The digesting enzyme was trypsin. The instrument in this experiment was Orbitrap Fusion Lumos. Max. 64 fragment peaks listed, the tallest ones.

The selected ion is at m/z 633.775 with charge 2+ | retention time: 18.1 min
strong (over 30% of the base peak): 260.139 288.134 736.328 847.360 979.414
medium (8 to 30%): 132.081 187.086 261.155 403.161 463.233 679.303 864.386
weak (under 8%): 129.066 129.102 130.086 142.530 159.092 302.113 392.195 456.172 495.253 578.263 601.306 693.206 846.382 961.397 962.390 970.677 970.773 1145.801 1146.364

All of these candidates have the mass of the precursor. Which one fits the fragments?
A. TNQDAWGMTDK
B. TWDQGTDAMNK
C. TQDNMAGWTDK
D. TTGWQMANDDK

B, TWDQGTDAMNK. b and y ions that find a matching peak: 0 for A, 10 for B, 0 for C and 0 for D.

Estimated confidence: firm
Fragment annotation: y1-H2O at 129.102; y1-NH3 at 130.086; imm W at 159.092; a2 at 260.139; y2 at 261.155; b2 at 288.134; int. WD at 302.113; y3 at 392.195; b3 at 403.161; y4 at 463.233; y5 at 578.263; y6 at 679.303; y7 at 736.328; y8-H2O at 846.382; y8-NH3 at 847.360; y8 at 864.386; y9-H2O at 961.397; y9-NH3 at 962.390; y9 at 979.414